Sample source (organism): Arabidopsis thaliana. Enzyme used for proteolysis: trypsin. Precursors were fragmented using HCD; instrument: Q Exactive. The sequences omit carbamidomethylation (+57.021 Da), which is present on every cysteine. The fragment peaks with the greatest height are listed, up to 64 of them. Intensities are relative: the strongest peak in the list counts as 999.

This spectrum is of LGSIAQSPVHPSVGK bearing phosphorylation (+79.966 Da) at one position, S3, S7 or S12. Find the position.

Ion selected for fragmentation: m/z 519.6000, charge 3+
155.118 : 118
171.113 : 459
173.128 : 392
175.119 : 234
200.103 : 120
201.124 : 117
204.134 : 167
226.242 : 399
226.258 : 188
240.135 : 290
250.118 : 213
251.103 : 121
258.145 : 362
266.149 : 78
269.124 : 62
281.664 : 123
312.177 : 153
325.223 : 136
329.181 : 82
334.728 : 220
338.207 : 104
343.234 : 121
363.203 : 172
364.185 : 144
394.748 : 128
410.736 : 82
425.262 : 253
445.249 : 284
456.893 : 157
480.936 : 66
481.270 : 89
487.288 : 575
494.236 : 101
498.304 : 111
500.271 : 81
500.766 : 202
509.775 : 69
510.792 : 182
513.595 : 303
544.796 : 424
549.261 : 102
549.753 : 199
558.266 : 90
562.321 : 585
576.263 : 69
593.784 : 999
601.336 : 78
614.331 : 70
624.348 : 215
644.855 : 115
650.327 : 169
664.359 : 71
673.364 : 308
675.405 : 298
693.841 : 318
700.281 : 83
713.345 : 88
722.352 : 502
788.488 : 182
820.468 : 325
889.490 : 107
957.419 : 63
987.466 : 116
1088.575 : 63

The site that agrees with b3+ at 258.145, y11++ at 593.784 and y12++ at 650.327 is S7 and not S3. S7, not S12, is consistent with y5+ at 487.288, y6+ at 624.348 and y8+ at 820.468. The position is S7, as in LGSIAQS[Phospho]PVHPSVGK.

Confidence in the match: 99%
Explained peaks: y2+ = 204.134, y5+ = 487.288, y6+ = 624.348, y8+ = 820.468, y8++ = 410.736, y9+ = 987.466, y9++ = 494.236, y10++ = 558.266, y11++ = 593.784, y12++ = 650.327, y13++ = 693.841, y14++ = 722.352, b2+ = 171.113, b3+ = 258.145, y9-H3PO4+ = 889.490, y9-H3PO4++ = 445.249, y10-H2O++ = 549.261, y10-NH3++ = 549.753, y11-H3PO4+ = 1088.575, y11-H3PO4++ = 544.796, y12-H3PO4++ = 601.336, y13-H3PO4++ = 644.855, y14-H3PO4++ = 673.364, y14-H2O++ = 713.345, b3-H2O+ = 240.135, parent-H2O+++ = 513.595, int. SI-CO = 173.128, int. AQ = 200.103, int. SI = 201.124, int. GSIA = 329.181